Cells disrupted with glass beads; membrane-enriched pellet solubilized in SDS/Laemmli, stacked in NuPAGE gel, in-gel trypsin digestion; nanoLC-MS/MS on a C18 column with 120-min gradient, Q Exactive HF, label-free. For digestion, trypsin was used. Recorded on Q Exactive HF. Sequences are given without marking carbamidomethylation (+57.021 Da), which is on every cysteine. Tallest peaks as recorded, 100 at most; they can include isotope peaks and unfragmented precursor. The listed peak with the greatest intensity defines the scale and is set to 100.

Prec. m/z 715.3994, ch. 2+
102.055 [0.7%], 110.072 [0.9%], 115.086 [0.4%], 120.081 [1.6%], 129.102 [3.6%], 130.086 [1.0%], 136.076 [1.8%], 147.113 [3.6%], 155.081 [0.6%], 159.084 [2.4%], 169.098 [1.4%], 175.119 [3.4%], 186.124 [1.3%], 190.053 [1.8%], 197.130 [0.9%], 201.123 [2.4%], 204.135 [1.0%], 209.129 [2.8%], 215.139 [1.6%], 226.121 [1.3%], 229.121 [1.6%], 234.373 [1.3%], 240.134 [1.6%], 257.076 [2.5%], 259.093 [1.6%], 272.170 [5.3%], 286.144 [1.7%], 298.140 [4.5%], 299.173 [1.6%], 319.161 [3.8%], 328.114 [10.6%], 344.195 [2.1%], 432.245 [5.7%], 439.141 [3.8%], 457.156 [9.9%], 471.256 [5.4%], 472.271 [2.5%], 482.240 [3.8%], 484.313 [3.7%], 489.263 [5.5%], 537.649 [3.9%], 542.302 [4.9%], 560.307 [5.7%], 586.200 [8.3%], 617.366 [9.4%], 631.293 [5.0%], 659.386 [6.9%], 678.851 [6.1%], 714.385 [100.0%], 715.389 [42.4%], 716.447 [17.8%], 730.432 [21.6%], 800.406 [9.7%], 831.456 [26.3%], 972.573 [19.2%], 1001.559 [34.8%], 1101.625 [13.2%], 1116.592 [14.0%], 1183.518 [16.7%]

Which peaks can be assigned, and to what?
129.102 y1-H2O | 130.086 y1-NH3 | 147.113 y1 | 186.124 y2-H2O | 201.123 b2 | 204.135 y2 | 298.140 b3-H2O | 299.173 internal-AVQ | 319.161 y3 | 432.245 y4 | 560.307 y5 | 831.456 y8 | 1001.559 y10

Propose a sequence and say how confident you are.
VTDLGITAVQLDGK (99%)

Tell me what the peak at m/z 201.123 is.
The ion at m/z 201.123 is b2, corresponding to the first 2 residues (VT), charge 1+.